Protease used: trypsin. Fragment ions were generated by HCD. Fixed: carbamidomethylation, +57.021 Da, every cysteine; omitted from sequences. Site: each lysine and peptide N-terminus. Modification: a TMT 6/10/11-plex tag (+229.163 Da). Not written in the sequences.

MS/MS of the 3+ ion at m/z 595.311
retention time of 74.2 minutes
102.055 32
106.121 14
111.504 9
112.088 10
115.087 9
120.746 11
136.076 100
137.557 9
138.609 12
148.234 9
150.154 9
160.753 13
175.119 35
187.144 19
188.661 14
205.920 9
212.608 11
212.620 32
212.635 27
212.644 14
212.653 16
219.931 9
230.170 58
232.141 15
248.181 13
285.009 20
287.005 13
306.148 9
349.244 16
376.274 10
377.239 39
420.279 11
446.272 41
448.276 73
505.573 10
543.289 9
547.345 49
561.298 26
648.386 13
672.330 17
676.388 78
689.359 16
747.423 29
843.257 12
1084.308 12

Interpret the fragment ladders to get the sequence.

For precursor m/z 595.311 and charge 3+: neutral mass 1782.911 Da.

Start at 19.018 (water plus a proton) and follow the y series from the C-terminus:
y1 175.119: +156.101 = R
y2 232.141: +57.022 = G
y4 446.272: +214.131 = possibly L/I + T
y5 561.298: +115.026 = D
y6 689.359: +128.061 = Q
Delta mass, final y ion to intact peptide (MH+): 1094.56 = a gap that this step does not resolve

b series, reading in from the N-terminus, initial value a proton (1.007):
b1 377.239: +376.232 = F with the terminal +229.16
b2 448.276: +71.037 = A
b3 547.345: +99.069 = V
b4 676.388: +129.043 = E
b5 747.423: +71.035 = A

From b 747.423, y 689.359 and the neutral mass: 348.14 = a gap that this step does not resolve

So far the sequence reads FAVEA[gap 348.14]QD[gap 214.131]GR, with masses in place of the unread parts.

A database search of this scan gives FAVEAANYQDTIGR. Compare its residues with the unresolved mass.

The gap of 348.14 is ANY, calculated 348.143.
The gap of 214.131 is TI, calculated 214.132.
The peptide's calculated mass is 1782.910 Da.

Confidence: confident
Assigned peaks:
102.06 immonium E
112.09 immonium R-NH3
136.08 immonium Y
175.12 y1
230.17 cleaved tag
232.14 y2
349.24 a1
377.24 b1
420.28 a2
446.27 y4
448.28 b2
543.29 y5-H2O
547.35 b3
561.30 y5
672.33 y6-NH3
676.39 b4
689.36 y6
747.42 b5